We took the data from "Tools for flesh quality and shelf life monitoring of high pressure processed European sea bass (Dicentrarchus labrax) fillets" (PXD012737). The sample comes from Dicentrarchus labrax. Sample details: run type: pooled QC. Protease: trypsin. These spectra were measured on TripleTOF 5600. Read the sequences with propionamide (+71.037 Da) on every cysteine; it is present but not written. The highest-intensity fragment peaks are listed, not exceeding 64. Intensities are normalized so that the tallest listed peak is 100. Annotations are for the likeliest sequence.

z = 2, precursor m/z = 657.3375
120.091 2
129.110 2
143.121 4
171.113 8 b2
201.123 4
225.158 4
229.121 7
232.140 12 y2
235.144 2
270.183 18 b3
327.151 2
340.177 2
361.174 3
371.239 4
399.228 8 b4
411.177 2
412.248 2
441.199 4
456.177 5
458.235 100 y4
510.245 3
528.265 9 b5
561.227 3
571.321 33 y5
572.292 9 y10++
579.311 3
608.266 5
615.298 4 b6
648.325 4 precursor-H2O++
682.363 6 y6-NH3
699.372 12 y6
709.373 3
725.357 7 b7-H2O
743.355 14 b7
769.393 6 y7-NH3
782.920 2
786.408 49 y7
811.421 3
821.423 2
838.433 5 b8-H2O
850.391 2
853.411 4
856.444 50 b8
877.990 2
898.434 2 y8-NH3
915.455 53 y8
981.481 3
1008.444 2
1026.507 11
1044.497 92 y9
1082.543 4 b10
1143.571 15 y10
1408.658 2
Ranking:
  GLVEESQLPEGR (prob. 0.99)
PTMs: none
Elemental formula: C55H92N16O21
Precursor error: -1.4 ppm
Matched intensity: 84%
Bonds covered: 8 of 11
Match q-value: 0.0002
Source protein: Titin (A0A8P4FY84)
Residues: 1421-1432
Measured neutral mass: 1312.660 Da
Residues the ladder does not order: G1-L2, P9-E10, G11-R12